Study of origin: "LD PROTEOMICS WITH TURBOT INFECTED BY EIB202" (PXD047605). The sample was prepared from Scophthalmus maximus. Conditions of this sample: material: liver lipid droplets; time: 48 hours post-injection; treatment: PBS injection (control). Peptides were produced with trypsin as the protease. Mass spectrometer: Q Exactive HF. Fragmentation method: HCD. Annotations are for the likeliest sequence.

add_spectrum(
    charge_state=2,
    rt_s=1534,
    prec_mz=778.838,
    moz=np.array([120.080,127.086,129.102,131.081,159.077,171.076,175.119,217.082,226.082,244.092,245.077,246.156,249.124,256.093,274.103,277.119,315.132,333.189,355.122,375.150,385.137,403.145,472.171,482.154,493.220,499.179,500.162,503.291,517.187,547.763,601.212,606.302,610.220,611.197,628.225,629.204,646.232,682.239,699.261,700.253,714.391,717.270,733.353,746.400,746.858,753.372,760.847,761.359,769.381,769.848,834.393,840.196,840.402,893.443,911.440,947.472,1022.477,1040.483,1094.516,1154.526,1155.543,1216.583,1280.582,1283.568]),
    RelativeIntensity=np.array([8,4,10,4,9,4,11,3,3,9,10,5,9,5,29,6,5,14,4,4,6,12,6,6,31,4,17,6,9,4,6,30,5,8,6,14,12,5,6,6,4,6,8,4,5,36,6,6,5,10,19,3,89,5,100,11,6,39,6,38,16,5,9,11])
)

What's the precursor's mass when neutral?
Using (m/z − 1.00728) × 2, the mass is 1555.661 Da.

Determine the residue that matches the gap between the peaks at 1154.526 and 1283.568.
Observed difference: 129.042. Matching residue: glutamate (E). Residue mass: 129.043.

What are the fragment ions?
imm F 120.080
a2 131.081
b2 159.077
y1 175.119
DE-CO internal 217.082
EN-H2O internal 226.082
EN internal 244.092
DE internal 245.077
y2 246.156
b3-H2O 256.093
b3 274.103
NEA internal 315.132
y3 333.189
a4 375.150
b4-H2O 385.137
b4 403.145
y4 493.220
b5-H2O 499.179
b5-NH3 500.162
b5 517.187
y5 606.302
b6-H2O 628.225
b6-NH3 629.204
b6 646.232
b7-H2O 699.261
b7 717.270
y6 753.372
y7 840.402
y8 911.440
y9-H2O 1022.477
y9 1040.483
y10 1154.526
y11 1283.568

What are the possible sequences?
TGDENEASFLC(+57.02)SAR (prob. 0.99)

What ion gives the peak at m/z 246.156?
The peak at m/z 246.156 is y2: the last 2 residues (AR), charge 1+.